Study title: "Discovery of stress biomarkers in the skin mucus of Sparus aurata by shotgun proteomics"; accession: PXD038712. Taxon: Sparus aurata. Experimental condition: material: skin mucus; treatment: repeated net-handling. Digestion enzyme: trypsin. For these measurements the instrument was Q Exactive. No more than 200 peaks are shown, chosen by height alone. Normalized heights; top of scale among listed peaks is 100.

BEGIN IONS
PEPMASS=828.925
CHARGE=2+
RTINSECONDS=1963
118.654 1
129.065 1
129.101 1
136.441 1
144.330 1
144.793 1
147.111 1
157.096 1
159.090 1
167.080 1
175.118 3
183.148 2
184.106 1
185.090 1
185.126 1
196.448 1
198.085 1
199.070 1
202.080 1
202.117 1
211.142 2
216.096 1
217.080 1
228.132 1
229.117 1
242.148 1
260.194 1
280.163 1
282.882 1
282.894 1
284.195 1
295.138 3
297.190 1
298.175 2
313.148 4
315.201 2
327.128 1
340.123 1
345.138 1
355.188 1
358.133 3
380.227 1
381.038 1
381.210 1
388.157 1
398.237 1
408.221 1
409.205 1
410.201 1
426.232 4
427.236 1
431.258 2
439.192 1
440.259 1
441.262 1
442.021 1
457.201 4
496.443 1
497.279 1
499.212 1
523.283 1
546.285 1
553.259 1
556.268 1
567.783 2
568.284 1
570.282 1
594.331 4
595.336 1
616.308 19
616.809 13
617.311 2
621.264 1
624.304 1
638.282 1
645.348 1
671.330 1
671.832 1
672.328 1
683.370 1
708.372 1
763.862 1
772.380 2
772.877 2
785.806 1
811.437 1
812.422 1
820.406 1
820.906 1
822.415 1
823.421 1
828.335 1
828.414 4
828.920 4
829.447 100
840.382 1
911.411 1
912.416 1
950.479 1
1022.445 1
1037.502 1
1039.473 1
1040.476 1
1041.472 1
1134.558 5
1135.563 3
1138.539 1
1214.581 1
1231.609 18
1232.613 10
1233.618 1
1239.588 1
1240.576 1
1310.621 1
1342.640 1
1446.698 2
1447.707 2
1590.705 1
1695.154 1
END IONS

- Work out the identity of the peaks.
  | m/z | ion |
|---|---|
| 175.118 | y1 |
| 440.259 | y4 |
| 497.279 | y5 |
| 594.331 | y6 |
| 708.372 | y7 |
| 822.415 | y8 |
| 950.479 | y9 |
| 1037.502 | y10 |
| 1134.558 | y11 |
| 567.783 | y11++ |
| 1231.609 | y12 |
| 616.308 | y12++ |
| 1446.698 | y14 |
| 772.380 | y15++ |
| 211.142 | b2 |
| 298.175 | b3 |
| 426.232 | b4 |
| 523.283 | b5 |
| 1214.581 | y12-NH3 |
| 1342.640 | y13-NH3 |
| 671.330 | y13-H2O++ |
| 763.862 | y15-NH3++ |
| 280.163 | b3-H2O |
| 408.221 | b4-H2O |
| 409.205 | b4-NH3 |
| 183.148 | a2 |
| 398.237 | a4 |
| 820.406 | p-NH3++ |
| 828.920 | p++ |
| 157.096 | internal PS-CO |
| 167.080 | internal PS-H2O |
| 185.090 | internal PS |
| 198.085 | internal SQ-H2O |
| 216.096 | internal SQ |
| 295.138 | internal PSQ-H2O |
| 313.148 | internal PSQ |
| 410.201 | internal PSQP |
| 638.282 | internal PPSQNN |
| 427.236 | b4 iso1 |
| 441.262 | y4 iso1 |
| 568.284 | y11++ iso1 |
| 595.336 | y6 iso1 |
| 616.809 | y12++ iso1 |
| 617.311 | y12++ iso2 |
| 772.877 | y15++ iso1 |
| 820.906 | p-NH3++ iso1 |
| 823.421 | y8 iso1 |
| 1135.563 | y11 iso1 |
| 1232.613 | y12 iso1 |
| 1233.618 | y12 iso2 |
| 1447.707 | y14 iso1 |

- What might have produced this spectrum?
  LPSQPPSQNNPGPPAR (99%)

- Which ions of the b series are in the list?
  b2, b3, b4 and b5.